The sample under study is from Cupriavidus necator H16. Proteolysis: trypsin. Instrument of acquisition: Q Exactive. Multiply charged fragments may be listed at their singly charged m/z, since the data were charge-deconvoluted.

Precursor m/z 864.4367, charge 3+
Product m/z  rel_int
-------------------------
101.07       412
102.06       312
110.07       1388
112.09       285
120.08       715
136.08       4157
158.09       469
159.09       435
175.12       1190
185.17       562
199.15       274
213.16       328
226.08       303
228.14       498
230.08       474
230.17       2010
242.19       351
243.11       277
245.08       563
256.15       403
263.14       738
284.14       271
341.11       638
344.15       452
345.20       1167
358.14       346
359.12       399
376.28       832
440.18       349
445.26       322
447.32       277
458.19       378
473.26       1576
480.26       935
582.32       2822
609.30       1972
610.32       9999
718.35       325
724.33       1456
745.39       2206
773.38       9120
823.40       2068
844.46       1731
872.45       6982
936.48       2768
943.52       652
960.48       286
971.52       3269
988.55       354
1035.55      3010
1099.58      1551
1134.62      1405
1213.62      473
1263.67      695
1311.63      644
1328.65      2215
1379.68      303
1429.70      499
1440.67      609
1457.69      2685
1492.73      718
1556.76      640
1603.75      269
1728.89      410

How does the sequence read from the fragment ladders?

The neutral mass calculated from the precursor m/z 864.4367 and charge 3+ is 2590.288 Da.

The y ladder begins at 19.018 (water plus a proton) and is read from the C-terminus:
y1 175.12: +156.10 = R
y(n) 480.26: +305.14 = residues not identified by this step
y(n) 609.30: +129.04 = E
y(n) 724.33: +115.03 = D
y(n) 823.40: +99.07 = V
y(n) 936.48: +113.08 = L/I
y(n) 1035.55: +99.07 = V
y(n) 1134.62: +99.07 = V
y(n) 1263.67: +129.05 = E
y(n) 1492.73: +229.06 = possibly D + N
Taking the last y ion from MH+ leaves 1098.57 = residues not identified by this step

Here is the b series, read from the N-terminus and starting from a proton (1.007):
b1 345.20: +344.19 = D with the terminal +229.16
b2 473.26: +128.06 = Q
b3 610.32: +137.06 = H
b4 773.38: +163.06 = Y
b5 872.45: +99.07 = V
b6 971.52: +99.07 = V
b7 1099.58: +128.06 = Q
b8 1213.62: +114.04 = N
b9 1328.65: +115.03 = D
b10 1457.69: +129.04 = E
b11 1556.76: +99.07 = V

Partial sequence: [+229.1629]-DQHYVVQNDEVVLVDE[305.14 Da]R. Leu and Ile weigh the same, so both are written L.

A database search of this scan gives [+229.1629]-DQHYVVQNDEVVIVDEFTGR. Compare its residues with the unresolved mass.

FTG accounts for the 305.14 gap (calc. 305.138).
Calculated mass 2590.287 Da; observed 2590.288 Da.

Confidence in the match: very high
Interpreted peaks:
- y1, 175.12
- y4, 480.26
- y5, 609.30
- y6, 724.33
- y7, 823.40
- y8, 936.48
- y9, 1035.55
- y10, 1134.62
- y11, 1263.67
- y13, 1492.73
- b1, 345.20
- b2, 473.26
- b3, 610.32
- b4, 773.38
- b5, 872.45
- b6, 971.52
- b7, 1099.58
- b8, 1213.62
- b9, 1328.65
- b10, 1457.69
- b11, 1556.76
- y1-NH3, 158.09
- b9-NH3, 1311.63
- b10-NH3, 1440.67
- a2, 445.26
- a3, 582.32
- a4, 745.39
- a5, 844.46
- a6, 943.52
- a10, 1429.70
- internal VI-CO, 185.17
- internal VV, 199.15
- internal VI, 213.16
- internal VQ, 228.14
- internal ND, 230.08
- internal QN, 243.11
- internal DE, 245.08
- internal YV, 263.14
- internal NDE-H2O, 341.11
- internal DEV, 344.15
- internal QND, 358.14
- internal NDE, 359.12
- internal NDEV, 458.19
- imm. Q, 101.07
- imm. E, 102.06
- imm. H, 110.07
- imm. R-NH3, 112.09
- imm. F, 120.08
- imm. Y, 136.08
- tag ion, 230.17